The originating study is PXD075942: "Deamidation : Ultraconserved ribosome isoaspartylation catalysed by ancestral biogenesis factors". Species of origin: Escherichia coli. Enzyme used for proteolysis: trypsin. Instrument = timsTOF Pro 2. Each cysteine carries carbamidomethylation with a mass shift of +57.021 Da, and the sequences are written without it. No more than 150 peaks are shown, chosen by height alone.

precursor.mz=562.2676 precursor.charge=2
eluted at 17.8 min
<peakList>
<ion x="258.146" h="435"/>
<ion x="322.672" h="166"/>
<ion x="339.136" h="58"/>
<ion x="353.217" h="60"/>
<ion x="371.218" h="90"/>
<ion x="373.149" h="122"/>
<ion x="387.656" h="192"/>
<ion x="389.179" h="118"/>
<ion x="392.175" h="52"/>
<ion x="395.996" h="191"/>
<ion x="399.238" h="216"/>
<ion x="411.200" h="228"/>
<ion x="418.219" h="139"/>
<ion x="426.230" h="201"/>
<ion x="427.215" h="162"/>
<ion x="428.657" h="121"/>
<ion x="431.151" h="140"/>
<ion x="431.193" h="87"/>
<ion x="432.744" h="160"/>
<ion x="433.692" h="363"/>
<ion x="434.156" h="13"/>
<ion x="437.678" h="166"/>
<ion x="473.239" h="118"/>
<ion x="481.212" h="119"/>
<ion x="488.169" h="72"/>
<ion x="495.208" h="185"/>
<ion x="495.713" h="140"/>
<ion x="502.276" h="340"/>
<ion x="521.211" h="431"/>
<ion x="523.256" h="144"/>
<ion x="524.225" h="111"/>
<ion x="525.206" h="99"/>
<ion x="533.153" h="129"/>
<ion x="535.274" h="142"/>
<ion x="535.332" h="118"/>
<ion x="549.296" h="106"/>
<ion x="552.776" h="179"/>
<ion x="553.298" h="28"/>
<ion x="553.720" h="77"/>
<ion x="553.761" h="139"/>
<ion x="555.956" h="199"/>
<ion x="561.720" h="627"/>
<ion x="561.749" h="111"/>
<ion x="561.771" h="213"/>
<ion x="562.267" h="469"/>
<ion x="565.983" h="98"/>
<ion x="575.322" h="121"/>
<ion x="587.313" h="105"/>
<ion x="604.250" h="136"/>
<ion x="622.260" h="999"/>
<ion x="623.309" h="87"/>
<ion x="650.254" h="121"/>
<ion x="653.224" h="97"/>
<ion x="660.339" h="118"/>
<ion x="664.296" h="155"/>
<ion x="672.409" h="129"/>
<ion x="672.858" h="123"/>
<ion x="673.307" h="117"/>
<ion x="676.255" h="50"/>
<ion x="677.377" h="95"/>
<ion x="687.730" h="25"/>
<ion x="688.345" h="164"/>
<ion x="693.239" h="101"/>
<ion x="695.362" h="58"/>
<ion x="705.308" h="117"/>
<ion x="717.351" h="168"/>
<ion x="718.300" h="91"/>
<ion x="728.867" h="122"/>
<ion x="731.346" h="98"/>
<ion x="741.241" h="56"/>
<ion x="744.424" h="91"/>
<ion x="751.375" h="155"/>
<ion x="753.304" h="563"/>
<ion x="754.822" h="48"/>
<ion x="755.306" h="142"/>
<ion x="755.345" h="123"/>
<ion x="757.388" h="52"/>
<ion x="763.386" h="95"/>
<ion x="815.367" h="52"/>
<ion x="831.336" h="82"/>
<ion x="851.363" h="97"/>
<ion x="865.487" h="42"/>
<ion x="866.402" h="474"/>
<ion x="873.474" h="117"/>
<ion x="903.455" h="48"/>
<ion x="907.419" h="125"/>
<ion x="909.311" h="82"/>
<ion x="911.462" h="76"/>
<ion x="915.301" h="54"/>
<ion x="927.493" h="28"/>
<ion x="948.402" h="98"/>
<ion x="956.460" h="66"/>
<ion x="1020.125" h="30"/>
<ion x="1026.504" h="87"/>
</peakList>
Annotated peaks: [(258.146, "b3"), (353.217, "b4-H2O"), (392.175, "y3"), (433.692, "y7++"), (502.276, "b5"), (521.211, "y4"), (553.761, "prec-NH3++"), (562.267, "prec++"), (604.250, "y5-H2O"), (622.260, "y5"), (753.304, "y6"), (866.402, "y7")]
Top candidate: SGILMTEGCR, 99%
Chemical formula: C44H78N14O16S2; Calculated monoisotopic mass: 1122.5162 Da; Explained intensity: 32%; Cleavages seen: 5 of 9; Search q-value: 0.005; Measured neutral mass: 1122.521 Da; Peptide ends: one end was not made by the enzyme; Stretches of unproven order: S1-I3, G8-R10